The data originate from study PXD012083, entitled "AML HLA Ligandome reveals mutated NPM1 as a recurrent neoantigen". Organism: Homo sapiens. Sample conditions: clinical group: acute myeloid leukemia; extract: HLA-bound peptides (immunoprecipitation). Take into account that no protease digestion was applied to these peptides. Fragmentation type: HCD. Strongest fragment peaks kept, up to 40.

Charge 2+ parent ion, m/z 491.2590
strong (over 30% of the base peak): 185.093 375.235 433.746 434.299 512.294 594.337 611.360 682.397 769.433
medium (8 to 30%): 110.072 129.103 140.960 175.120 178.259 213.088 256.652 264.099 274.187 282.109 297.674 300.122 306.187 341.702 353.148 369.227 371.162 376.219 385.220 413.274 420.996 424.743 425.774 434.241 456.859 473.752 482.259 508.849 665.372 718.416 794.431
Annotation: [(433.746, "y8²⁺"), (769.433, "y7"), (611.360, "y5"), (512.294, "y4"), (682.397, "y6"), (185.093, "a2"), (594.337, "y5-NH3"), (375.235, "y3"), (282.109, "b3-H2O"), (385.220, "y7²⁺"), (300.122, "b3"), (353.148, "b4-H2O"), (665.372, "y6-NH3"), (482.259, "precursor-H2O²⁺"), (175.120, "y1"), (376.219, "y7-H2O²⁺"), (213.088, "b2"), (297.674, "y5-NH3²⁺"), (256.652, "y4²⁺"), (110.072, "H immonium"), (371.162, "b4"), (274.187, "y2"), (424.743, "y8-H2O²⁺"), (306.187, "y5²⁺"), (341.702, "y6²⁺")]
Best hit: DPSAVHTVR (0.99)
Calculated monoisotopic mass: 980.5039 Da; Mass error: -0.5 ppm; Explained intensity: 76%; Bonds covered: 8 of 8; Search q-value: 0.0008; Source protein: Inversin (INVS, Q9Y283); Stretches of unproven order: none